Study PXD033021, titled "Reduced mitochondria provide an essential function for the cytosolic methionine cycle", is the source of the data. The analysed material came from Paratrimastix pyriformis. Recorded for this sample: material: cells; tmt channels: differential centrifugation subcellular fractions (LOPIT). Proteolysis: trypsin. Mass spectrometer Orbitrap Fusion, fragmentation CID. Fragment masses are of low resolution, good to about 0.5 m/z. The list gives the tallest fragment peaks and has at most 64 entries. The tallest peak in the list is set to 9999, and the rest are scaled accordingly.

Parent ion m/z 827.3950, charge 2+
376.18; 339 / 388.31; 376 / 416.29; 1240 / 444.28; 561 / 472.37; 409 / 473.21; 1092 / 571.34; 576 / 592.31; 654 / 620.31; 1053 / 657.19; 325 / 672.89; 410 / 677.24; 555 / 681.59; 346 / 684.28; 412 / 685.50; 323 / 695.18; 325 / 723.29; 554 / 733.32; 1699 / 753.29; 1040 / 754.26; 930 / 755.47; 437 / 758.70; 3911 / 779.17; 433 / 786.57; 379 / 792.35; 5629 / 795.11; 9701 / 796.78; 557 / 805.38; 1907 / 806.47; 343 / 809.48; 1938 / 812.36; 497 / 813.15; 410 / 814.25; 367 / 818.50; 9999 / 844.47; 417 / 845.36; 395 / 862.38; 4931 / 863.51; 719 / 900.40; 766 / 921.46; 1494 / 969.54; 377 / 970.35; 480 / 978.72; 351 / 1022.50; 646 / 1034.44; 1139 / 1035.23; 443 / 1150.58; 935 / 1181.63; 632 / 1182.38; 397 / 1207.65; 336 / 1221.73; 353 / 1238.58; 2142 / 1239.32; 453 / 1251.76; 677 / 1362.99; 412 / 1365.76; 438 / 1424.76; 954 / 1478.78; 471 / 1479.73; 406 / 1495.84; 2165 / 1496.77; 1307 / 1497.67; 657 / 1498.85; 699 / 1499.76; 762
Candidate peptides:
  (tmt)-WGFGDETQTNNR - near certain, 99%
PTMs: a TMT 6/10/11-plex tag on the N-terminus | Precursor mass error: +0.5 ppm | Bonds covered: 9 of 11 | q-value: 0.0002 | From protein: DNA double-strand break repair Rad50 ATPase (PAPYR_5885, A0ABQ8UKV2) | Position in protein: 7385-7396
Annotation: y6 733.32, y7 862.38, y9 1034.44, y10 1181.63, y11 1238.58, b1 416.29, b2 473.21, b3 620.31, b4 677.24, b5 792.35, b6 921.46, b7 1022.50, b8 1150.58, b10 1365.76, y7-H2O 844.47, a1 388.31, a3 592.31, p-H2O^2 818.50, y7 13C 863.51